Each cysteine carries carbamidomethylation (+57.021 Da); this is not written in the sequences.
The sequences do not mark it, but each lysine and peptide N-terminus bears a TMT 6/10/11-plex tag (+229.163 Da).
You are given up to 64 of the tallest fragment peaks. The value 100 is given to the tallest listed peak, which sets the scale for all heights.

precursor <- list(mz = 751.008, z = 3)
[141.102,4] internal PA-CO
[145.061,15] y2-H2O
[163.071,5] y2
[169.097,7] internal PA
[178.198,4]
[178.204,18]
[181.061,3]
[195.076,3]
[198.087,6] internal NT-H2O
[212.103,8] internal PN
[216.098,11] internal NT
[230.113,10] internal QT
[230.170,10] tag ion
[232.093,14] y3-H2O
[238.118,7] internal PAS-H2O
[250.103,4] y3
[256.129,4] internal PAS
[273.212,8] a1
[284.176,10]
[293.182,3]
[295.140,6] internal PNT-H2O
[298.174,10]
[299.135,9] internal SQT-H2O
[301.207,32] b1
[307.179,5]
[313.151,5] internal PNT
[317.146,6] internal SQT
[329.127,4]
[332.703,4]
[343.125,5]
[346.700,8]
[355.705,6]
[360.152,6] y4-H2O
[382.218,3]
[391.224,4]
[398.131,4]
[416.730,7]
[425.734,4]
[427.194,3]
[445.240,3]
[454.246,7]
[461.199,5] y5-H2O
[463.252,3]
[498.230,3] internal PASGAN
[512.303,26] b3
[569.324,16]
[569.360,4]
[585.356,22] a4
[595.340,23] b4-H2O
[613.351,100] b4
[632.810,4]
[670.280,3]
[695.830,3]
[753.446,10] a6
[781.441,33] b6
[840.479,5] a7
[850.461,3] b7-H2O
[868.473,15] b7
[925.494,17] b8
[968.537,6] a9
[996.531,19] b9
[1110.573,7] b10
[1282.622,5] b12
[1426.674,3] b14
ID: APNTPASGANGDGSMSQTQSGS
Match probability: 99%
Could also be: -
PTMs: only the fixed ones
Elemental formula: C85[13C]4H144N27[15N]O38S
Cleavages seen: 12 of 21
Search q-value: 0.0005
Taxon: Achromobacter lyticus
Observed mass: 2250.002 Da
Residues whose order the peaks leave open: P2-N3, P5-A6, G11-D12, G13-S14, M15-Q19, G21-S22

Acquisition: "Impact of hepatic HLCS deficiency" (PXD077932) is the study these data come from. The specimen is from Mus musculus. Cleavage enzyme: trypsin. Precursors were fragmented using HCD; instrument: Orbitrap Fusion Lumos.